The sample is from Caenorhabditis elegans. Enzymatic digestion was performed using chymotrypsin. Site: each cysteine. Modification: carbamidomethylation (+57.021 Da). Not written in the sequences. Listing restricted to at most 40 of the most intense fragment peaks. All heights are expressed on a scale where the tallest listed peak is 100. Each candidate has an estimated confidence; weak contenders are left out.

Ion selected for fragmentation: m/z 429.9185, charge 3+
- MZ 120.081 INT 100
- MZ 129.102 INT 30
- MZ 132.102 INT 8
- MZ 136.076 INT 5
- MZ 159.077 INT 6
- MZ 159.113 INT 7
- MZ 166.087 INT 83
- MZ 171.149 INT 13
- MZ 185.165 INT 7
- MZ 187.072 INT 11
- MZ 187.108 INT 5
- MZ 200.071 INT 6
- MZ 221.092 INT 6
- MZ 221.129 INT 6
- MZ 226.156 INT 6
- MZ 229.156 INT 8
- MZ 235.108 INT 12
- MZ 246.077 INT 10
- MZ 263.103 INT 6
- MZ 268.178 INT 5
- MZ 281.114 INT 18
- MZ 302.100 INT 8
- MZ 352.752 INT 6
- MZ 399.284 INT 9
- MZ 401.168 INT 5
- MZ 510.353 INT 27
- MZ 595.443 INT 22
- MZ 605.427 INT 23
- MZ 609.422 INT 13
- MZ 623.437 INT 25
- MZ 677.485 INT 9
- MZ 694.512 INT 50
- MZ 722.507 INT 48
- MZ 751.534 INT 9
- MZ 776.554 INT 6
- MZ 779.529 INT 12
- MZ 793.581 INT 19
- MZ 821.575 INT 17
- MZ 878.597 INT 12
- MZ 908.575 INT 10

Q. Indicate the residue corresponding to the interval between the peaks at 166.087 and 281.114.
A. Gap: 115.027 | Match: aspartate (D) | Residue mass: 115.027

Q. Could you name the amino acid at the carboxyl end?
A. Phenylalanine (F)

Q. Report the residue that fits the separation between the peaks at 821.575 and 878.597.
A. Gap 57.022: glycine (G), residue mass 57.021.

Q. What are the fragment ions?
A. {"y1 +F": 166.087, "y2 +D": 281.114, "b4": 510.353, "b5 +I": 623.437, "b6 +V": 722.507, "b7 +V": 821.575, "b8 +G": 878.597, "y2-H2O": 263.103, "b2-NH3": 268.178, "b5-H2O": 605.427, "b6-H2O²⁺": 352.752, "a5": 595.443, "a6": 694.512, "a7": 793.581, "internal-GE-CO": 159.077, "internal-GE": 187.072, "internal-KP": 226.156, "internal-GED": 302.100, "internal-VGED": 401.168, "Imm-F": 120.081}

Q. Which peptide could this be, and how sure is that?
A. RKPKIVVGEDF, probability 0.99

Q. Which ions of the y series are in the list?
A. y1 and y2.

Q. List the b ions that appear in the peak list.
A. b4, b5, b6, b7 and b8.

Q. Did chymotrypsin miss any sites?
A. Zero.